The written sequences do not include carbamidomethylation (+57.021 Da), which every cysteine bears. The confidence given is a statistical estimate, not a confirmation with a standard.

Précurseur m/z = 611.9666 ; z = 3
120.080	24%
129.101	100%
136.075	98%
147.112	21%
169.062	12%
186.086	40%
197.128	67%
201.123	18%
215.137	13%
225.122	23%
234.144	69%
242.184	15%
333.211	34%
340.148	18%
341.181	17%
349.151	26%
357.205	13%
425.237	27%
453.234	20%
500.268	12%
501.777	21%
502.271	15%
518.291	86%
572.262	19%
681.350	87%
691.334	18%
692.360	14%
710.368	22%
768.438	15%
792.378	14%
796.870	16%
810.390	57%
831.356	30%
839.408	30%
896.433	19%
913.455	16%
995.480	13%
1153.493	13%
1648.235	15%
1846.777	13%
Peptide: [Glu->pyro-Glu]-ELDLKEEGQEYGQVSK
Assignment confidence: moderate
Identified fragments: y1 147.11, y2 234.14, y3 333.21, y5 518.29, y6 681.35, y6++ 341.18, y7 810.39, y9 995.48, y12++ 691.33, b2 225.12, b3 340.15, b4 453.23, b6 710.37, b7 839.41, b8 896.43, y1-H2O 129.10, y7-H2O 792.38, y14-NH3++ 796.87, b6-H2O 692.36, a2 197.13, a4 425.24, GQ internal 186.09, LK internal 242.18, YGQ internal 349.15, LKEE internal 500.27, imm Y 136.08

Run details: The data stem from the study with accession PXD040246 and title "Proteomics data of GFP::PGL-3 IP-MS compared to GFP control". Sample species: Caenorhabditis elegans. Digestion: trypsin. MS instrument: Orbitrap Exploris 480 | fragmentation: HCD.